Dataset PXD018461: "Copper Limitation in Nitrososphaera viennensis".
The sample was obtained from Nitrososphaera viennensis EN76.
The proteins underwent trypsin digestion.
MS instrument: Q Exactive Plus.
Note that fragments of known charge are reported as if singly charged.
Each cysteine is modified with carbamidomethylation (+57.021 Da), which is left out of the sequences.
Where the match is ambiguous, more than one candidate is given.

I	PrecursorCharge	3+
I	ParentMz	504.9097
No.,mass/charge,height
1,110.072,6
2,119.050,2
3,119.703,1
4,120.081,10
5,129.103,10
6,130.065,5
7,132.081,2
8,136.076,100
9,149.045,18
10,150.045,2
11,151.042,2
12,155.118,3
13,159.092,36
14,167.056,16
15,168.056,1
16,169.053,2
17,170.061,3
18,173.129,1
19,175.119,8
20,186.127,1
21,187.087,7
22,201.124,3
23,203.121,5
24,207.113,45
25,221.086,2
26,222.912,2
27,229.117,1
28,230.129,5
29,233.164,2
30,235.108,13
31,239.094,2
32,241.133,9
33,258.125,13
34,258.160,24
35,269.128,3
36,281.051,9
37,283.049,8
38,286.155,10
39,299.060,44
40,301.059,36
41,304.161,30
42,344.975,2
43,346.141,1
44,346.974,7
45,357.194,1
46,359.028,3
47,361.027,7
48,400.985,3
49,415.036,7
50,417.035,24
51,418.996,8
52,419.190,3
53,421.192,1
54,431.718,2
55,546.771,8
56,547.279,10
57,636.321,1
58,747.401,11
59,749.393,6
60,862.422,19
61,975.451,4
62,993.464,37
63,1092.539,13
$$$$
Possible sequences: {"YAWVMDSIKDER": "confident"}
Mods: none; Monoisotopic mass: 1511.7079 Da; Mass error: -0.4 ppm; Backbone bonds with an ion: 9 of 11; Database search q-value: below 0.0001; Protein: Elongation factor 1-alpha (ef1a, A0A060HQ54); Protein's organism: Nitrososphaera viennensis; Neutral mass: 1511.707 Da
Identified fragments: 136.076 = imm. Y, 159.092 = imm. W, 173.129 = internal SI-CO, 175.119 = y1, 201.124 = internal SI, 207.113 = a2, 230.129 = internal AW-CO, 235.108 = b2, 258.125 = internal AW, 286.155 = y2-H2O, 304.161 = y2, 346.141 = internal VMD, 357.194 = internal AWV, 419.190 = y3, 421.192 = b3, 431.718 = y7++, 546.771 = y9++, 547.279 = y4, 747.401 = y6, 862.422 = y7, 975.451 = y8-H2O, 993.464 = y8, 1092.539 = y9